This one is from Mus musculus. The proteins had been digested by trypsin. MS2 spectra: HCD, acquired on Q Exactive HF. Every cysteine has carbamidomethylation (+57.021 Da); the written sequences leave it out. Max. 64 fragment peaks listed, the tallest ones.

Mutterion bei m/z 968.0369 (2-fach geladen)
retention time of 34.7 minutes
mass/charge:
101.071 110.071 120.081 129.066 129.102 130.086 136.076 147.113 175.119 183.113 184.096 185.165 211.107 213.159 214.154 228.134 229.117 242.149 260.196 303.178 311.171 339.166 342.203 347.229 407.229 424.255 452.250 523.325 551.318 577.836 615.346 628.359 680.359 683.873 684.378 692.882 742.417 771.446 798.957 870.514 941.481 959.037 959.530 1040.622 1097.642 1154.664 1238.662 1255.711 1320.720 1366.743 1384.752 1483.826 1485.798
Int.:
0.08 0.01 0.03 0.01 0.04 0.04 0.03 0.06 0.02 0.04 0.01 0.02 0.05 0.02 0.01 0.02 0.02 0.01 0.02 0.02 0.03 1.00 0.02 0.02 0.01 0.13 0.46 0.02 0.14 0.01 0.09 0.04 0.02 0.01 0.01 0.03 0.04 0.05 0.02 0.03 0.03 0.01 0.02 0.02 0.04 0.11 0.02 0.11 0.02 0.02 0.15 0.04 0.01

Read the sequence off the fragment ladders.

The uncharged mass of the precursor at m/z 968.0369 (2+) is 1934.059 Da.

In the y series, reading runs from the C-terminus and begins at water plus a proton (19.018):
y1 147.113: +128.095 = K
y2 260.196: +113.083 = L/I
y3 347.229: +87.033 = S
y(n) 615.346: +268.117 = a gap, perhaps H + M
y(n) 771.446: +156.100 = R
y(n) 870.514: +99.068 = V
y(n) 1040.622: +170.108 = a gap, perhaps A + V, or G + L/I
y(n) 1097.642: +57.020 = G
y(n) 1154.664: +57.022 = G
y(n) 1255.711: +101.047 = T
y(n) 1384.752: +129.041 = E
y(n) 1483.826: +99.074 = V
End of the y ladder to MH+: 451.24 = a gap of unknown composition

From a start of one proton (1.007), the b ions read from the N-terminal end:
b(n) 211.107: +210.100 = a gap of unknown composition
b(n) 339.166: +128.059 = Q
b(n) 452.250: +113.084 = L/I
b(n) 551.318: +99.068 = V
b(n) 680.359: +129.041 = E
b(n) 1320.720: +640.361 = a gap of unknown composition

Together the steps give [210.100]QLVETGG[170.108]VR[268.117]SLK, with each open stretch written as its mass. Mass does not tell L from I, so L stands for either.

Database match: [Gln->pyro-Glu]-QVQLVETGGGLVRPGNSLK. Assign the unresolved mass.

- [Gln->pyro-Glu]-QV: calculated 210.100, observed 210.100
- GL: calculated 170.106, observed 170.108
- PGN: calculated 268.117, observed 268.117
Calculated mass 1934.059 Da; observed 1934.059 Da.

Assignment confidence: high
Assigned peaks: 101.07 is immonium Q, 129.10 is y1-H2O, 130.09 is y1-NH3, 147.11 is y1, 183.11 is a2, 185.17 is internal LV-CO, 211.11 is b2, 213.16 is internal LV, 214.15 is internal QL-CO, 228.13 is internal VQ, 229.12 is internal VE, 242.15 is internal QL, 260.20 is y2, 311.17 is a3, 339.17 is b3, 342.20 is internal LVE, 347.23 is y3, 424.26 is a4, 452.25 is b4, 523.33 is a5, 551.32 is b5, 577.84 is y12++, 615.35 is y6, 628.36 is y13++, 680.36 is b6, 683.87 is y14-H2O++, 684.38 is y14-H2O++ M+1, 692.88 is y14++, 742.42 is y15++, 771.45 is y7, 798.96 is y16++, 870.51 is y8, 959.04 is p-H2O++, 959.53 is p-NH3++, 1040.62 is y10, 1097.64 is y11, 1154.66 is y12, 1255.71 is y13, 1320.72 is b13, 1366.74 is y14-H2O, 1384.75 is y14, 1483.83 is y15